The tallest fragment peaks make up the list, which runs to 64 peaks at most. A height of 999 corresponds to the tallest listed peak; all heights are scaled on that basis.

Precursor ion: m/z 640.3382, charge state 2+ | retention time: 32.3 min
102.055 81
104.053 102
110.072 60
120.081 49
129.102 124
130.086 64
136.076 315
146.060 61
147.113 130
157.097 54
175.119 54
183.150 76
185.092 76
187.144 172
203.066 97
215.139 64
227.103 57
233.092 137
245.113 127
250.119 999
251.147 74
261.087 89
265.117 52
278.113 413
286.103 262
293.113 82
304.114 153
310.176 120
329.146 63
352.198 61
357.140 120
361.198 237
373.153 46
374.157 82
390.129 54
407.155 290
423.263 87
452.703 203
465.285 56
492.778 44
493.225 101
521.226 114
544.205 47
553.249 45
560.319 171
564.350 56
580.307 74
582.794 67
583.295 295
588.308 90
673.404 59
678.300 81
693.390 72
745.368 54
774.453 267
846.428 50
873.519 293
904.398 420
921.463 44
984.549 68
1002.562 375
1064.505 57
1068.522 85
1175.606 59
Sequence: NYEVTIHLYK, 0.99
Molecular formula: C60H90N14O17 | Precursor error: +0.8 ppm | Share of listed intensity explained: 54% | Cleavages seen: 8 of 9 | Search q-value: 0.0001 | Source protein: CS domain-containing protein (PSYICH_LOCUS5678, A0A9P0CSV0) | Order not shown by the fragments: N1-Y2
Fragment annotation:
102.055 E immonium
110.072 H immonium
129.102 y1-H2O
130.086 y1-NH3
136.076 Y immonium
147.113 y1
187.144 internal TI-CO
215.139 internal TI
250.119 a2
261.087 b2-NH3
265.117 internal YE-CO
278.113 b2
293.113 internal YE
310.176 y2
352.198 internal TIH
390.129 b3-NH3
407.155 b3
423.263 y3
465.285 internal TIHL
492.778 y8-H2O^2
560.319 y4
673.404 y5
774.453 y6
873.519 y7
984.549 y8-H2O
1002.562 y8

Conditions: Organism: Psylliodes chrysocephalus. The sample: material: whole body, adult females (pool of 4). Digestion enzyme: trypsin. Instrument: Q Exactive; fragmentation: HCD.